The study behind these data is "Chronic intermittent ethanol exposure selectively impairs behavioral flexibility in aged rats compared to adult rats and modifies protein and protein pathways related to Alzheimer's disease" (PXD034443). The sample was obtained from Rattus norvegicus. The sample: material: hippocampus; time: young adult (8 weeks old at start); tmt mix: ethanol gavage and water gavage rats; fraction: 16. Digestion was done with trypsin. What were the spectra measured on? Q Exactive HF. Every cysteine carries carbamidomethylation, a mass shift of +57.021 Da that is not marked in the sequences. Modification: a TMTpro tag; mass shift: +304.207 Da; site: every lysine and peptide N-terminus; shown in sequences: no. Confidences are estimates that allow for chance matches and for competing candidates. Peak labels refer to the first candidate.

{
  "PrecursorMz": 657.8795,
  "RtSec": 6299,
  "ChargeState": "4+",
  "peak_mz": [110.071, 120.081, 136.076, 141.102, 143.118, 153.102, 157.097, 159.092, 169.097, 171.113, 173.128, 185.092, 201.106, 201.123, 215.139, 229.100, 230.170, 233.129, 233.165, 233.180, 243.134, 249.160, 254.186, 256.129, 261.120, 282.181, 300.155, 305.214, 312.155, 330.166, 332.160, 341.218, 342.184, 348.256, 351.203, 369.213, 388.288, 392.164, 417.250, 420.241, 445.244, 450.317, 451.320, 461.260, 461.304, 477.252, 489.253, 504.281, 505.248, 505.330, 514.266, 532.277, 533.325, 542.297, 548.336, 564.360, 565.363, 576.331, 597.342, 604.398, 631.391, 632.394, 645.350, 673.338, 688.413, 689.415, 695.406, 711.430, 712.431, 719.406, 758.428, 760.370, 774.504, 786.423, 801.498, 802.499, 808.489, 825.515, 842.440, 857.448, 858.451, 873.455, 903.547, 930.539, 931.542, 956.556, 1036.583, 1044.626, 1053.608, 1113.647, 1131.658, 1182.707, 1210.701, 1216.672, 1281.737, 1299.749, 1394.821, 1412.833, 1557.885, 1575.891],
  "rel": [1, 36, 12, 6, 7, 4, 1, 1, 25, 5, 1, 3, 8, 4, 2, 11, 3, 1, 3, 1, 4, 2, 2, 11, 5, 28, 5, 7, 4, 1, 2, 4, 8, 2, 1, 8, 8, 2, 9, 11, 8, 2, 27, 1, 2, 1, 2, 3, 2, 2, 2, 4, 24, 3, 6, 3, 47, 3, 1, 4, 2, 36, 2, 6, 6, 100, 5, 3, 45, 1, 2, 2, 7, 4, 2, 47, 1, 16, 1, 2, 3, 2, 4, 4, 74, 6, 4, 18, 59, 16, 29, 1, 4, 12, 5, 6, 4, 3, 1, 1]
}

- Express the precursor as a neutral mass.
  M = (m/z − 1.00728) × 4 = 2627.489 Da.

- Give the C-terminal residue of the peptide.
  Residue: lysine (K).

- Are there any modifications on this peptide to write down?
  Negative.

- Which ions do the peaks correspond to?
  120.081 (immonium F), 136.076 (immonium Y), 141.102 (internal PA-CO), 143.118 (internal GL-CO), 157.097 (internal VG), 169.097 (internal PA), 171.113 (internal GL), 173.128 (internal LS-CO), 185.092 (internal SP), 201.106 (internal PM-CO), 201.123 (internal LS), 215.139 (internal LE-CO), 229.100 (internal PM), 243.134 (internal LE), 256.129 (internal SPA), 282.181 (internal PAL), 300.155 (internal GLE), 305.214 (whole tag), 312.155 (internal ELS-H2O), 330.166 (internal ELS), 342.184 (internal PML), 369.213 (internal LSPA), 392.164 (internal YPM), 420.241 (b1), 445.244 (internal PALY), 451.320 (y1), 489.253 (internal PMLF), 505.248 (internal LYPM), 505.330 (a2), 533.325 (b2), 542.297 (internal PALYP), 548.336 (y2-NH3), 565.363 (y2), 604.398 (a3), 632.394 (b3), 673.338 (internal PALYPM), 689.415 (b4), 695.406 (y3-NH3), 712.431 (y3), 774.504 (a5), 802.499 (b5), 808.489 (y4-NH3), 825.515 (y4), 903.547 (a6), 931.542 (b6), 956.556 (y5), 1036.583 (y6-NH3), 1044.626 (b7), 1053.608 (y6), 1113.647 (b8-H2O), 1131.658 (b8), 1210.701 (b9-H2O), 1216.672 (y7), 1281.737 (b10-H2O), 1299.749 (b10), 1394.821 (b11-H2O), 1412.833 (b11), 1557.885 (b12-H2O), 1575.891 (b12)

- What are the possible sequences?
  DLVGLELSPALYPMLFNK, 0.99

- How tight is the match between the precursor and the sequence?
  The mass error is -0.2 ppm, as the calculated m/z is 657.8796.

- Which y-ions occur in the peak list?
  y1, y2, y3, y4, y5, y6 and y7.